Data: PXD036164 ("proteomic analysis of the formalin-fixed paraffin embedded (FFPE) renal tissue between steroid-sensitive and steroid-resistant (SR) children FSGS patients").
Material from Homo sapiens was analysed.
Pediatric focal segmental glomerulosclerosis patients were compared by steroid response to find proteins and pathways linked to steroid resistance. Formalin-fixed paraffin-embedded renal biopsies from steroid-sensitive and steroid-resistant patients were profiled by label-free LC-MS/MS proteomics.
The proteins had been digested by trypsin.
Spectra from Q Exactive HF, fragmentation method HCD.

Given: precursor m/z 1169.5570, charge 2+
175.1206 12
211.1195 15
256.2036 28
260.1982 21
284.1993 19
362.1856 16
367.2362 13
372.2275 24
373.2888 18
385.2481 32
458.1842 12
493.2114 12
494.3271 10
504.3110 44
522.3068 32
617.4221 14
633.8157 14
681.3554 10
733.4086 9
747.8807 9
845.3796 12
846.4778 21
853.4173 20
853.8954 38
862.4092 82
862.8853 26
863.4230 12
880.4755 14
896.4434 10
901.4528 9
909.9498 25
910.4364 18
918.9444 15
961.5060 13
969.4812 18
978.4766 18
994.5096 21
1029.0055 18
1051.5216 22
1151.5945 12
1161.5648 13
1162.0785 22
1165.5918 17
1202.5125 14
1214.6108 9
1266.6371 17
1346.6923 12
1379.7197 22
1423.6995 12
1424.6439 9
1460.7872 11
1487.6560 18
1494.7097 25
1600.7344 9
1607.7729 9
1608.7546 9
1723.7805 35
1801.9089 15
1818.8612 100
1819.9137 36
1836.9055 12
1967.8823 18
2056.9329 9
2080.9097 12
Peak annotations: y(3)+ (372.2275), y(10)+ (1051.5216), y(14)+ (1487.6560), b(4)-H2O+ (493.2114), y(8)+ (863.4230), y(15)+ (1600.7344)
Interpretation: EFSFVQLSDAYSTGSSLM[Oxidation]PQK
Match confidence: 90%
Mass error: +6.8 ppm; Taxon: Homo sapiens